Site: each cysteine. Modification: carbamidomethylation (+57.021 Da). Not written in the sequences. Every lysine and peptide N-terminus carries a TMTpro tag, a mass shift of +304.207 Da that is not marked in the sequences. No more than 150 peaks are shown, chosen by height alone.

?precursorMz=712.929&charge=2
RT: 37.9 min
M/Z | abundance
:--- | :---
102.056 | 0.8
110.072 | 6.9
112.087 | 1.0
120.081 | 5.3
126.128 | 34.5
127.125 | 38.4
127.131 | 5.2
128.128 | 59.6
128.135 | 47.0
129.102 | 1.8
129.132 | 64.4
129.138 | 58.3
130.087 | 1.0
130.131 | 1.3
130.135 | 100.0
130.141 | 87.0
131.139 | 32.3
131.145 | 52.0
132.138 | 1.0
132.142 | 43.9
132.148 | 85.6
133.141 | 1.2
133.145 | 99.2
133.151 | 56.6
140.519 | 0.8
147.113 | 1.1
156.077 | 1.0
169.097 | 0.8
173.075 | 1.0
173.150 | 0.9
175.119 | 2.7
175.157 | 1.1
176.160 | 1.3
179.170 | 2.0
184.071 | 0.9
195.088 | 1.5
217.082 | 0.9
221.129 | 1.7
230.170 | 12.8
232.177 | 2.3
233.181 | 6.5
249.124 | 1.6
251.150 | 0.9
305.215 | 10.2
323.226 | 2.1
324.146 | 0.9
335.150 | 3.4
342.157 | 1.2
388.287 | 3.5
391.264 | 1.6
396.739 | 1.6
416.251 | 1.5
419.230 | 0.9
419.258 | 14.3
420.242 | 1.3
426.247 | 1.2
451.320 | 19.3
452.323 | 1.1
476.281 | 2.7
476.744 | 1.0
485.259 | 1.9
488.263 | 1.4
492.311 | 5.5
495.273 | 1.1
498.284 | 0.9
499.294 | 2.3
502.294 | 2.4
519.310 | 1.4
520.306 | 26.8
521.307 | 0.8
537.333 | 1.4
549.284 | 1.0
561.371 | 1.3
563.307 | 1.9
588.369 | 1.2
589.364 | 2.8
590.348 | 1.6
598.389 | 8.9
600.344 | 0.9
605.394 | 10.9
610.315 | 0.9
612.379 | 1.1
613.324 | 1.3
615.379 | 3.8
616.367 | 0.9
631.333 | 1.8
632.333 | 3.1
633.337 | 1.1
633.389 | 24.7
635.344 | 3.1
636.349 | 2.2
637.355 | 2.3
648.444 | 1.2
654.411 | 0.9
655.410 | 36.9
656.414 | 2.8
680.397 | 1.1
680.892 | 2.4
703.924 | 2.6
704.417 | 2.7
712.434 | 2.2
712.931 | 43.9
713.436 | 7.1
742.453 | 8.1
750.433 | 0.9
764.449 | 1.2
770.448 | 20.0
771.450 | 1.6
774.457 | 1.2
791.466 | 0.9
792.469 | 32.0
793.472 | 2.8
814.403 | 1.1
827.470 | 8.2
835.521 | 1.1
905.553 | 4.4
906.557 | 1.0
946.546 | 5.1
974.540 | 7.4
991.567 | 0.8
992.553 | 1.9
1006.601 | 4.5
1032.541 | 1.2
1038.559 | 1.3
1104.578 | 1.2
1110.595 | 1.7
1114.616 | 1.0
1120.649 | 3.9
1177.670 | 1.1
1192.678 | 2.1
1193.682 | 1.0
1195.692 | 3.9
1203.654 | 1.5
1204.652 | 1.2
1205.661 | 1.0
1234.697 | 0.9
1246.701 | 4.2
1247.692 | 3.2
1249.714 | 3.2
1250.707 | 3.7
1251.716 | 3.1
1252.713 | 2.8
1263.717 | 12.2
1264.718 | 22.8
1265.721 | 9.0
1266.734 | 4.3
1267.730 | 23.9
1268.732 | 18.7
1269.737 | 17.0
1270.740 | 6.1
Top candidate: NTIHGFK [near certain]
Modified residues: only the fixed ones; Chemical formula: C53[13C]14H107N13[15N]4O16; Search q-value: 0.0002; Source protein: Heat shock 70 kDa protein 4L (HSPA4L, O95757); Residues: 62-68; Observed mass: 1423.843 Da
Labelled peaks: 130.135 (tag reporter), 133.145 (tag reporter), 130.141 (tag reporter), 132.148 (tag reporter), 129.132 (tag reporter), 128.128 (tag reporter), 129.138 (tag reporter), 133.151 (tag reporter), 131.145 (tag reporter), 128.135 (tag reporter), 712.931 (parent++), 132.142 (tag reporter), 127.125 (tag reporter), 655.410 (y3), 126.128 (tag reporter), 131.139 (tag reporter), 792.469 (y4), 520.306 (b2), 633.389 (b3), 770.448 (b4), 451.320 (y1), 419.258 (b1), 605.394 (a3), 305.215 (cleaved tag), 598.389 (y2), 827.470 (b5), 742.453 (a4), 974.540 (b6), 713.436 (parent++ M+1), 110.072 (imm(H)), 492.311 (a2), 120.081 (imm(F)), 127.131 (tag reporter), 946.546 (a6), 1006.601 (y6), 905.553 (y5), 615.379 (b3-H2O), 656.414 (y3 M+1), 793.472 (y4 M+1), 704.417 (parent-NH3++), 703.924 (parent-H2O++), 502.294 (b2-H2O), 391.264 (a1), 396.739 (y4++), 771.450 (b4 M+1), 195.088 (HG internal), 130.131 (tag reporter), 342.157 (HGF internal), 774.457 (y4-H2O), 133.141 (tag reporter), 452.323 (y1 M+1), 132.138 (tag reporter), 906.557 (y5 M+1), 616.367 (b3-NH3), 251.150 (IH internal), 521.307 (b2 M+1)

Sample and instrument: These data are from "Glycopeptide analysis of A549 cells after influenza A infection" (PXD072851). Sample details: organism: Homo sapiens; influenza A virus; strain: A549; material: cells; fraction: F14. The proteins underwent trypsin digestion. The experiment used HCD for fragmentation.